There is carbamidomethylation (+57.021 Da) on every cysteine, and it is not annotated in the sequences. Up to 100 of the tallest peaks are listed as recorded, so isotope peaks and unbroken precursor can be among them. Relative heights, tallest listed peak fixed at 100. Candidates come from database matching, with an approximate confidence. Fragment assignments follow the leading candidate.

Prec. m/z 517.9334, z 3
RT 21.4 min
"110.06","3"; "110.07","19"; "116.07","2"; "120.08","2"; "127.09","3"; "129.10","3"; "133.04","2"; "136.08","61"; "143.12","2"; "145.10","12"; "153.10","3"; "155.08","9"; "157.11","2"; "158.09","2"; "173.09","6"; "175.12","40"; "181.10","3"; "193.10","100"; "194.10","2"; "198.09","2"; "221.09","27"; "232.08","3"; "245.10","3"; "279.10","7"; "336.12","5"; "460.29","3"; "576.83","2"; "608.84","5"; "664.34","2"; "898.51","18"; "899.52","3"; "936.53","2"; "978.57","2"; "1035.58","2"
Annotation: Imm-F at 120.08, Imm-Y at 136.08, y1-H2O at 157.11, y1-NH3 at 158.09, y1 at 175.12, a2 at 193.10, a2 isotope at 194.10, b2 at 221.09, int. PM[Oxidation] at 245.10, int. YD at 279.10, b3 at 336.12, y10 2+ at 608.84
Call: GYDPM[Oxidation]FGARPLRR
Estimated probability: 90%
Molecular formula: C68H106N22O18S | Precursor error: +0.5 ppm | Intensity explained: 71% | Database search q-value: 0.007 | Measured neutral mass: 1550.778 Da

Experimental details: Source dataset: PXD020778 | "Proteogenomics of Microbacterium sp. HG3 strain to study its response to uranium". The biological material was derived from Microbacterium sp. The sample: strain: HG3. Digestion enzyme: trypsin. Spectra were acquired on Q Exactive HF.